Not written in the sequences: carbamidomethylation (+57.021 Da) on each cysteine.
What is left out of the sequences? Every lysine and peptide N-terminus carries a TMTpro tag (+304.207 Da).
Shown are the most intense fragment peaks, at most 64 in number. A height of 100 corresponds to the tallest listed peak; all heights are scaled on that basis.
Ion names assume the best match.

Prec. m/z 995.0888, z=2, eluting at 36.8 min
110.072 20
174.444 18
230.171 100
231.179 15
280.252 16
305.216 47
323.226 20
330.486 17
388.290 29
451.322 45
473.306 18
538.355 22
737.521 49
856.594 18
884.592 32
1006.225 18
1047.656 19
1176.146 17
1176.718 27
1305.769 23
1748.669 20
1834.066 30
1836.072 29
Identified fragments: y1 = 451.322, y2 = 538.355, b1 = 737.521, b2 = 884.592, b3 = 1047.656, a2 = 856.594, whole tag = 305.216
Match: KFYEQFSK (confidence 98%)
Modifications: only the fixed ones; Formula: C76[13C]21H148N14[15N]6O23; Calculated monoisotopic mass: 1988.1553 Da; Error: +3.9 ppm; Explained intensity: 36%; Bond coverage: 5 of 7; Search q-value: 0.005; Species: Mus musculus; Precursor neutral mass: 1988.163 Da; Order not shown by the fragments: E4-F6

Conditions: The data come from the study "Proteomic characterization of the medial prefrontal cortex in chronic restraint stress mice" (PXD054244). Biological source: Mus musculus. Proteins were proteolysed with trypsin. Mass spectrometer: Orbitrap Fusion Lumos.